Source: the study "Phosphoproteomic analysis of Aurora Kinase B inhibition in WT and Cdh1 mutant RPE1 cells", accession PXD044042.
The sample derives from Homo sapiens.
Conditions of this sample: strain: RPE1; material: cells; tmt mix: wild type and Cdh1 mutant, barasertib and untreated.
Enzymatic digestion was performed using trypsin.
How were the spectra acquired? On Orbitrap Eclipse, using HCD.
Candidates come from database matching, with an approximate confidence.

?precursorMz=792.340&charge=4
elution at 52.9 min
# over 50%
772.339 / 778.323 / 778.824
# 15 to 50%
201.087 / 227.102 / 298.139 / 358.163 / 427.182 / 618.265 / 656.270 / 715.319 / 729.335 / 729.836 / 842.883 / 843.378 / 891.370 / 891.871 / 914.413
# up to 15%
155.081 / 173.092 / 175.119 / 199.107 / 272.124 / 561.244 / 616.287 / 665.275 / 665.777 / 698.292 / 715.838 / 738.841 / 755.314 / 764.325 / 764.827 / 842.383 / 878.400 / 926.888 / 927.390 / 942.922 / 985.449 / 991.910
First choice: [TMTpro]-RFSFC[Carbamidomethyl]C[Carbamidomethyl]S[Phospho]PEPEAEAEAAAGPGPC[Carbamidomethyl]ER (65%); or [TMTpro]-RFS[Phospho]FC[Carbamidomethyl]C[Carbamidomethyl]SPEPEAEAEAAAGPGPC[Carbamidomethyl]ER (30%)
Taxon: Homo sapiens
Peak annotations (first sequence): 155.081 = internal GP | 173.092 = internal EA-CO | 175.119 = y(1) | 199.107 = internal PE-CO | 201.087 = internal EA | 227.102 = internal PE | 272.124 = y(4)-H2O++ | 298.139 = internal PEA | 358.163 = y(6)++ | 427.182 = internal EPEA | 561.244 = y(4) | 616.287 = b(7)-H3PO4++ | 618.265 = y(5) | 656.270 = b(7)-H2O++ | 665.275 = b(7)++ | 665.777 = b(7)++ isotope | 698.292 = y(6)-NH3 | 715.319 = y(6) | 729.335 = b(9)-H3PO4++ | 729.836 = b(9)-H3PO4++ isotope | 755.314 = y(7)-NH3 | 772.339 = y(7) | 778.323 = b(9)++ | 778.824 = b(9)++ isotope | 842.383 = b(11)-H3PO4++ | 842.883 = b(11)-H3PO4++ isotope | 843.378 = y(8) | 891.370 = b(11)++ | 891.871 = b(11)++ isotope | 914.413 = y(9) | 926.888 = b(12)++ | 927.390 = b(12)++ isotope | 985.449 = y(10)